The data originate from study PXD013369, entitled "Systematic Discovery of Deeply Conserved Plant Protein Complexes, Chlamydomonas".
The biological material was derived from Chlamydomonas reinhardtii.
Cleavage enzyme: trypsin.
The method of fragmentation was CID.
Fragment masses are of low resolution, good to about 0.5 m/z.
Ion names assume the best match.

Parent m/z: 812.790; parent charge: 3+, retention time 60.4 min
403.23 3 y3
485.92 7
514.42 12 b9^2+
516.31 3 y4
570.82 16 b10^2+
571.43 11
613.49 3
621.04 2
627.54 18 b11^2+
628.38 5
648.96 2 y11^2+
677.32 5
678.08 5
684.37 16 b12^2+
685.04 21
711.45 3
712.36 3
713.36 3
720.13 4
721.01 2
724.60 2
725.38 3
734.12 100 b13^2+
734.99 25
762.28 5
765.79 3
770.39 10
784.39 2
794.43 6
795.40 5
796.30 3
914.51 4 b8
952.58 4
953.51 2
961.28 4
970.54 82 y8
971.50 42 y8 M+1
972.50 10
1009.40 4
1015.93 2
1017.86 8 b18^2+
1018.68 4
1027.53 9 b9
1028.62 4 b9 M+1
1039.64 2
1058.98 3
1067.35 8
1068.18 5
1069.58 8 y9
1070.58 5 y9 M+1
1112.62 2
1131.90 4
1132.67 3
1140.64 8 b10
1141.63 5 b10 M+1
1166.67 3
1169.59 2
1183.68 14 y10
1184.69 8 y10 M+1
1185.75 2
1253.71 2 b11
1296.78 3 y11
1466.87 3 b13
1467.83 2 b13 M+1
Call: EGIRPDVFLLINVPDELLVER (99%)
PTMs: none | Calculated monoisotopic mass: 2435.3424 Da | Neutral mass: 2435.348 Da